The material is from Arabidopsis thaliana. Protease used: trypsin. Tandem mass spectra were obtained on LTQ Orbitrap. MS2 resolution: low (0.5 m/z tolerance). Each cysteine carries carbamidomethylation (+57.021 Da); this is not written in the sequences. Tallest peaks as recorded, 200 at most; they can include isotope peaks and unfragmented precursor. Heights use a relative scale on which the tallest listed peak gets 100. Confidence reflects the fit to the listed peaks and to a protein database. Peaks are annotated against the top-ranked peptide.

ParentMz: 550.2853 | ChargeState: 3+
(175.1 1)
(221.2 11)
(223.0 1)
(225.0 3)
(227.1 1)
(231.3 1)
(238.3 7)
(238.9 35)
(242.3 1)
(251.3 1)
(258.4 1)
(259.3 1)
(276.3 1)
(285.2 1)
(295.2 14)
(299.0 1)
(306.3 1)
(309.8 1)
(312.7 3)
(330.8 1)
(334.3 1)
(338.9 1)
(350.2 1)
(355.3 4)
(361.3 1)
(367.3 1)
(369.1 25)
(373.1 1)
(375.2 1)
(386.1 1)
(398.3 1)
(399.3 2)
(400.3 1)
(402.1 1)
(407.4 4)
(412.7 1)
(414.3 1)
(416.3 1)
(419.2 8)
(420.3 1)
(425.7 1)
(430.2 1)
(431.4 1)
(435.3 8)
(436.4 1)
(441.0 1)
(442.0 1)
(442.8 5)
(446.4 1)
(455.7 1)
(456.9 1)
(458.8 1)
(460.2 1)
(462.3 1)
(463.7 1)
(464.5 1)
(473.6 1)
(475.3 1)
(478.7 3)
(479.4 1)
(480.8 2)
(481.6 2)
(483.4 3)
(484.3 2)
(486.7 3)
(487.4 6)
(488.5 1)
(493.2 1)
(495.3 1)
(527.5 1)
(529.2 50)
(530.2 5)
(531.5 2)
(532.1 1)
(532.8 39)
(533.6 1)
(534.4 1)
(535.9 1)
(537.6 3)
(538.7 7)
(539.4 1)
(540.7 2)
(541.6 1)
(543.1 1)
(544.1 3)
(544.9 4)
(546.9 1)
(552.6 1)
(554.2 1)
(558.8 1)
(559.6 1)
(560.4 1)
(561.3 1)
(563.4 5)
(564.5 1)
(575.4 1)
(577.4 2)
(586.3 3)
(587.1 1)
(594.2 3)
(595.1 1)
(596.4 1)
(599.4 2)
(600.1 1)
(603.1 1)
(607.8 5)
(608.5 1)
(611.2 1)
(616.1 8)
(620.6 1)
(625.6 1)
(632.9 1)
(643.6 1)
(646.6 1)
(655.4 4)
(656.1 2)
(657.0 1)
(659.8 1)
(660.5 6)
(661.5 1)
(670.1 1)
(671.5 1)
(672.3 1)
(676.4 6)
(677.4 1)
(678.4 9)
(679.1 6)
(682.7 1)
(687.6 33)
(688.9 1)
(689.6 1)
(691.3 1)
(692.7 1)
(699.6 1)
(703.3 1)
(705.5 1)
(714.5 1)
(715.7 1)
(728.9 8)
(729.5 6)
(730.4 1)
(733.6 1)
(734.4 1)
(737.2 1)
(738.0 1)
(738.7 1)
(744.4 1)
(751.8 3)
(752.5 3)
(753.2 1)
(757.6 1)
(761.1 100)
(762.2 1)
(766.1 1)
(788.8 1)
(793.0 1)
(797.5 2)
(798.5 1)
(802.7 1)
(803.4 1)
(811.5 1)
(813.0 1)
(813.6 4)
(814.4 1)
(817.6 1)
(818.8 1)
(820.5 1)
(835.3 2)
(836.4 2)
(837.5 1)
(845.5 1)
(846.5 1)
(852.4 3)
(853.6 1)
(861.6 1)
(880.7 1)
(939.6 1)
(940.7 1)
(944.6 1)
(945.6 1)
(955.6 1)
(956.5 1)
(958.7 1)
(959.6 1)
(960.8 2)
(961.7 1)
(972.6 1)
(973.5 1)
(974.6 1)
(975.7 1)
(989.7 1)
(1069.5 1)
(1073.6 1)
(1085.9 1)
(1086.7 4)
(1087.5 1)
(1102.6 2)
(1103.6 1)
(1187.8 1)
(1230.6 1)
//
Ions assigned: 435.3 (y3 +PM[Dioxidation]R) | 563.4 (y4 +Q) | 676.4 (y5 +L) | 813.6 (y6 +H) | 407.4 (y6²⁺) | 537.6 (y8²⁺ +IF) | 687.6 (y10²⁺ +WN) | 761.1 (y11²⁺ +F) | 836.4 (b6) | 487.4 (b7²⁺ +H) | 1086.7 (b8 +L) | 544.1 (b8²⁺) | 678.4 (y10-H2O²⁺) | 436.4 (y3 13C) | 564.5 (y4 13C) | 677.4 (y5 13C) | 814.4 (y6 13C) | 837.5 (b6 13C) | 1087.5 (b8 13C)
First choice: KFWNIFHLQPM[Dioxidation]R - toss-up; alternatively KFWNLFHLQPM[Dioxidation]R - toss-up
Neutral mass: 1647.834 Da